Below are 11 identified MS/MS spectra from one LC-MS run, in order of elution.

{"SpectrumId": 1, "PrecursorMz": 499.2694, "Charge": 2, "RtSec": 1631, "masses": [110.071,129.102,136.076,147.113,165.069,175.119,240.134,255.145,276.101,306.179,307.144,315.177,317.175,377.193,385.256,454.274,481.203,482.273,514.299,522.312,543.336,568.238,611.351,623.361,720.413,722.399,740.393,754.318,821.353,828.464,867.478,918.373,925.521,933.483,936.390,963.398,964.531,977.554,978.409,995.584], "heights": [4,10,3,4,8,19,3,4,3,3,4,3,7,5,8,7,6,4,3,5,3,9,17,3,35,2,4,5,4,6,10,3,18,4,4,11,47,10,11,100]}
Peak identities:
ion	m/z
y1	175.119
b2-H2O	240.134
y5++	306.179
y4	514.299
y5	611.351
y6	740.393
Hits:
* EKEPPLER - strong, 90%

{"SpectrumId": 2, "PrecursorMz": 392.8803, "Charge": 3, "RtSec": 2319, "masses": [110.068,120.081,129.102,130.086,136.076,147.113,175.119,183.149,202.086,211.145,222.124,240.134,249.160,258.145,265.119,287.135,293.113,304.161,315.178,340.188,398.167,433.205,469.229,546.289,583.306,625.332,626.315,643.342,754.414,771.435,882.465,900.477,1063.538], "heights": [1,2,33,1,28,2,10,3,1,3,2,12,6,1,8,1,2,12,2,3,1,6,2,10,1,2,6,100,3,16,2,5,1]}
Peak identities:
ion	m/z
imm(Y)	136.076
y1	175.119
int PL-CO	183.149
int PL	211.145
int EK-H2O	240.134
a2	249.160
int EK	258.145
int YE-CO	265.119
y2-NH3	287.135
int YE	293.113
y2	304.161
int PLE	340.188
y3	433.205
int PLEE	469.229
y4	546.289
y5-H2O	625.332
y5-NH3	626.315
y5	643.342
y6-NH3	754.414
y6	771.435
y7-H2O	882.465
y7	900.477
y8	1063.538
Hits:
* LYEKPLEER - very strong, 99%

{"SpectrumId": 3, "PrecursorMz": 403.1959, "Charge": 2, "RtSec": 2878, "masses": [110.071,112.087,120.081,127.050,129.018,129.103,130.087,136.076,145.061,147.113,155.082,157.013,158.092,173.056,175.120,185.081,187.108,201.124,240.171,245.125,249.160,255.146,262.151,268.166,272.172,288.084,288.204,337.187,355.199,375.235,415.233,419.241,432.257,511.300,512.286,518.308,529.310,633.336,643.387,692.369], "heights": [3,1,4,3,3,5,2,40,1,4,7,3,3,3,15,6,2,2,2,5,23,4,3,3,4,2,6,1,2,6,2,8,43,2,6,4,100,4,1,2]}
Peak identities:
ion	m/z
imm(R-NH3)	112.087
imm(F)	120.081
a2	145.061
y1-NH3	158.092
b2	173.056
y1	175.120
y2-NH3	255.146
y2	272.172
b3	288.084
y3	419.241
y4	518.308
y5	633.336
Hits:
* GDDVFPR - very strong, 98%

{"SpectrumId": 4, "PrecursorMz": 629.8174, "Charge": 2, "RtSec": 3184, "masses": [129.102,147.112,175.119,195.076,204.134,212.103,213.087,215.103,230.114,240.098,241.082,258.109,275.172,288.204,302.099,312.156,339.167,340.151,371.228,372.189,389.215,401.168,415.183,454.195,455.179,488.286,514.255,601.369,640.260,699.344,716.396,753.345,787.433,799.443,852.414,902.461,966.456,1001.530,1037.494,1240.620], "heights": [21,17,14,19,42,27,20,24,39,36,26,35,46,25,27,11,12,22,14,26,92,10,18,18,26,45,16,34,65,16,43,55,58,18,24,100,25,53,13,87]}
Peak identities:
ion	m/z
y1-H2O	129.102
y1	147.112
y2	204.134
int VD	215.103
a2	230.114
b2-H2O	240.098
b2-NH3	241.082
b2	258.109
y3	275.172
int DAD	302.099
b3-H2O	339.167
b3-NH3	340.151
y4-NH3	372.189
y4	389.215
int VDAD	401.168
int EVDA	415.183
b4-H2O	454.195
b4-NH3	455.179
y5	488.286
y6	601.369
b6-H2O	640.260
y7	716.396
b7-H2O	753.345
y8	787.433
b8-H2O	852.414
y9	902.461
b9-H2O	966.456
y10	1001.530
b10-H2O	1037.494
Hits:
* QEVDADLVNAGK - very strong, 99%

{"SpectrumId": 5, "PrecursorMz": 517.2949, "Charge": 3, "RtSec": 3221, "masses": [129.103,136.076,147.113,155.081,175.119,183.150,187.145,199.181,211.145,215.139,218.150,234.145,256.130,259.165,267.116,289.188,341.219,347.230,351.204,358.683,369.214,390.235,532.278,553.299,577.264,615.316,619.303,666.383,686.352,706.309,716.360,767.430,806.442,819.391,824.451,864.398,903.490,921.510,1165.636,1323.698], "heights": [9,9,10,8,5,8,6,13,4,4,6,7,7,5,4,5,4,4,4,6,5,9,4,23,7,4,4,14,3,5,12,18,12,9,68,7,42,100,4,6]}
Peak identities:
ion	m/z
y1-H2O	129.103
y1	147.113
a2	199.181
y2	234.145
y3	347.230
y11	1165.636
y13	1323.698
Hits:
* LIGTSGSSHIHILSK - strong, 90%
Likely co-fragmented peptide: LPGTIYTAAK/2 at m/z 517.80, with b2 211.145, y2 218.150, y3 289.188, b4 369.214, y4 390.235, y5 553.299, y6 666.383, y7 767.430, y8 824.451, y9 921.510

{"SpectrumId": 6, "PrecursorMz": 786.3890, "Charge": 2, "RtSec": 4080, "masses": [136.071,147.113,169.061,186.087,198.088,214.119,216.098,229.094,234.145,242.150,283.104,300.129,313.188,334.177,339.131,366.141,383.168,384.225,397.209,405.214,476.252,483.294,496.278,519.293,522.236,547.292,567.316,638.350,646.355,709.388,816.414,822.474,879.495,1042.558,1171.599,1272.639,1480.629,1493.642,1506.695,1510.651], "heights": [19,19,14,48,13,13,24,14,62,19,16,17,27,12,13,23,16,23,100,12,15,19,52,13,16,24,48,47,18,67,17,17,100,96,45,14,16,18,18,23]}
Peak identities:
ion	m/z
y1	147.113
b2-NH3	169.061
b2	186.087
int NT-H2O	198.088
int AAA	214.119
int NT	216.098
int NN	229.094
y2	234.145
int GLA	242.150
b3-NH3	283.104
b3	300.129
int GLAA	313.188
int YGL	334.177
b4-H2O	383.168
y3	397.209
int YGLA	405.214
y4	496.278
y5	567.316
y6	638.350
y7	709.388
y8	822.474
y9	879.495
y10	1042.558
y11	1171.599
y12	1272.639
Hits:
* ANNTEYGLAAAVYSK - very strong, 99%

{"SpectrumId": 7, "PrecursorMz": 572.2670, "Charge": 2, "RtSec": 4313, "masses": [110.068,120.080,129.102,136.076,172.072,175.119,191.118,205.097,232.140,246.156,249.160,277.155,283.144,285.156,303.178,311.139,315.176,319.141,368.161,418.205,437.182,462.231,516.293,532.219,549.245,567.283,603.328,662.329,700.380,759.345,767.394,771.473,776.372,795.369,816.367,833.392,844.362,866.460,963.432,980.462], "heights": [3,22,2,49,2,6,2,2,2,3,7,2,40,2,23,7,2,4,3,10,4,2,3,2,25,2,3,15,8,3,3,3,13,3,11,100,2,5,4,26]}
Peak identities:
ion	m/z
imm(F)	120.080
imm(Y)	136.076
int GN	172.072
y1	175.119
int FG	205.097
y2	232.140
a2	283.144
int GNL	285.156
y3	303.178
b2	311.139
int FGN	319.141
b3	368.161
y4	418.205
y5-NH3	532.219
y5	549.245
y6	662.329
y7-NH3	759.345
y7	776.372
y8-NH3	816.367
y8	833.392
y9-NH3	963.432
y9	980.462
Hits:
* YFGNLMDAGR - very strong, 99%

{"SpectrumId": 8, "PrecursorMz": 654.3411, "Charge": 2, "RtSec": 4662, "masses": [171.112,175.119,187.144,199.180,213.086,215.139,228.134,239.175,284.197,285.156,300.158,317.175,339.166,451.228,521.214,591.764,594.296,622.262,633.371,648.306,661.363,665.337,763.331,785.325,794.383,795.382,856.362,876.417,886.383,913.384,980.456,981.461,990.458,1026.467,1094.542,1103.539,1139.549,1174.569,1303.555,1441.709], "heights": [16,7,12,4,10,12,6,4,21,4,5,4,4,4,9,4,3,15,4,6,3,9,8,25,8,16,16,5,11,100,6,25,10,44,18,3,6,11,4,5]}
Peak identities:
ion	m/z
y1	175.119
a2	187.144
b2	215.139
y4	594.296
y5-NH3	648.306
y5	665.337
y6	794.383
y7	980.456
Hits:
* TLLWEAYQQR - strong, 90%
Likely co-fragmented peptide: GLLLGAYTGC[Carbamidomethyl]ER/2 at m/z 655.33, with b2 171.112, b3 284.197, y4 521.214, y5 622.262, y6 785.325, y7 856.362, y8 913.384, y9 1026.467, y10 1139.549

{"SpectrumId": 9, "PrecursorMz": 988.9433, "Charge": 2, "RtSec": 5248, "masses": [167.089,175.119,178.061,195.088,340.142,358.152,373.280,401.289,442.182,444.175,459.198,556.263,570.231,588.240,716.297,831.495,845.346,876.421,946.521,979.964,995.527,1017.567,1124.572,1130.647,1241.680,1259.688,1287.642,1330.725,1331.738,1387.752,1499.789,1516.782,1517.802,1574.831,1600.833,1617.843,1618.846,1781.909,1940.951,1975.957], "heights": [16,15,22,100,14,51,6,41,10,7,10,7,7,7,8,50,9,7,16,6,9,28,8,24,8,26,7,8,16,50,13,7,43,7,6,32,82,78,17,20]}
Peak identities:
ion	m/z
y3	373.280
y8	995.527
y9	1124.572
y10	1287.642
Hits:
* QTTDDEYEFENTMLLK - strong, 90%
Likely co-fragmented peptide: GHYTEGAELADTTLDLIR/2 at m/z 987.99, with y1 175.119, b2 195.088, b3 358.152, y3 401.289, b4 459.198, b5 588.240, b7 716.297, y7 831.495, b8 845.346, y8 946.521, y10 1130.647, y11 1259.688, y12 1330.725, y13 1387.752, y14 1516.782, y15 1617.843

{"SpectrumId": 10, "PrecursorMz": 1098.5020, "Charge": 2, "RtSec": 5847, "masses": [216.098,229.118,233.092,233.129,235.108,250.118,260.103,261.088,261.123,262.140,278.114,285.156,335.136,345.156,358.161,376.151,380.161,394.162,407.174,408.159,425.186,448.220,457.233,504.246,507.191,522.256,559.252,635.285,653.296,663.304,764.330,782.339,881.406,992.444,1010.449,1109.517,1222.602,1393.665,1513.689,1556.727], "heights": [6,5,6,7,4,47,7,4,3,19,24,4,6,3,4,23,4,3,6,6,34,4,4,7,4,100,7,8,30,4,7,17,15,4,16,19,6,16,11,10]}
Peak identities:
ion	m/z
int SQ	216.098
int VE	229.118
int PY-CO	233.129
int FS	235.108
a2	250.118
b2-H2O	260.103
b2-NH3	261.088
int PY	261.123
y2	262.140
b2	278.114
int GNI	285.156
int YGN	335.136
int EVE	358.161
int PYD	376.151
b3-H2O	407.174
b3-NH3	408.159
b3	425.186
int YGNI	448.220
y4-H2O	504.246
int MPYD	507.191
y4	522.256
y5-H2O	635.285
y5	653.296
y6-H2O	764.330
y6	782.339
y7	881.406
y8-H2O	992.444
y8	1010.449
y9	1109.517
y10	1222.602
y12	1393.665
y13	1556.727
Hits:
* NYFSQYGNIVEVEMPYDK - very strong, 99%

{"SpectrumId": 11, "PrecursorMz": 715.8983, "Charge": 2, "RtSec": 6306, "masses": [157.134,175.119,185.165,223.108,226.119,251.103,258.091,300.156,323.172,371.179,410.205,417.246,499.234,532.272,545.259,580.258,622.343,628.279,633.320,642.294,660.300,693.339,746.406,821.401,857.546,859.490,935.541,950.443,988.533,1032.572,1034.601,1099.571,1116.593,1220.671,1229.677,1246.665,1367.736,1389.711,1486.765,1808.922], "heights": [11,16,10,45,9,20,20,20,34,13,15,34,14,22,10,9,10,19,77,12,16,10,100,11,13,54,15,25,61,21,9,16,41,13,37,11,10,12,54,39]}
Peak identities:
ion	m/z
a2	157.134
b3	300.156
y9	1032.572
y11	1246.665
Hits:
* ALDVSTDLVALWK - strong, 90%

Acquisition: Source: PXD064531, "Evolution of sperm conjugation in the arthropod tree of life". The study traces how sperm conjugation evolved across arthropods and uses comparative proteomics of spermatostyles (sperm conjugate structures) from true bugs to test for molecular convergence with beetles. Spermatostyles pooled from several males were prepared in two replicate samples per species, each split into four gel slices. Sample details: organism: Cuerna striata; material: spermatostyles (pooled from several males); extract: SDS-PAGE gel slice, in-gel tryptic digest; fraction: gel slice 3. The proteins were cleaved with trypsin. The peptides were measured on Orbitrap Fusion Lumos.